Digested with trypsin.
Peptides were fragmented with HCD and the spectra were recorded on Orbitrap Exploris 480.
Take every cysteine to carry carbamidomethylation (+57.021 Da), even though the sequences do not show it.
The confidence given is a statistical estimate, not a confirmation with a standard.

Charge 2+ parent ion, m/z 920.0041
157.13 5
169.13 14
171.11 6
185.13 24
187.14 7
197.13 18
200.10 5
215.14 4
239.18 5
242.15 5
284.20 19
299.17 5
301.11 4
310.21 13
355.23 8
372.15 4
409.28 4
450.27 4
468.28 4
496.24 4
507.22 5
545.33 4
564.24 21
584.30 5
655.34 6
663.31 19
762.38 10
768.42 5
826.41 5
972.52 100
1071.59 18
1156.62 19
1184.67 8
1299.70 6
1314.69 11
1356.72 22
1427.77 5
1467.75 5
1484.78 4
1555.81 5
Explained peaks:
ion	m/z
y4	507.22
y5	564.24
y6	663.31
y7	762.38
y9	972.52
y10	1071.59
y11	1184.67
y12	1299.70
y13	1356.72
y14	1484.78
y15	1555.81
b2	185.13
b3	284.20
b4	355.23
b7	655.34
b8	768.42
y14-NH3	1467.75
a2	157.13
int(VP-CO)	169.13
int(AV)	171.11
int(VP)	197.13
int(AQ)	200.10
int(AVA)	242.15
int(VAQ)	299.17
int(QGD)	301.11
int(LVP)	310.21
int(AQGD)	372.15
int(VPLV)	409.28
First choice: LAVAQGDLVPLVVGCAEK
Match confidence: near certain
PTMs: only the fixed ones
Calculated mass: 1837.9972 Da
Bond coverage: 12 of 17
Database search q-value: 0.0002
Residues the ladder does not order: L1-A2, P10-L11, C15-K18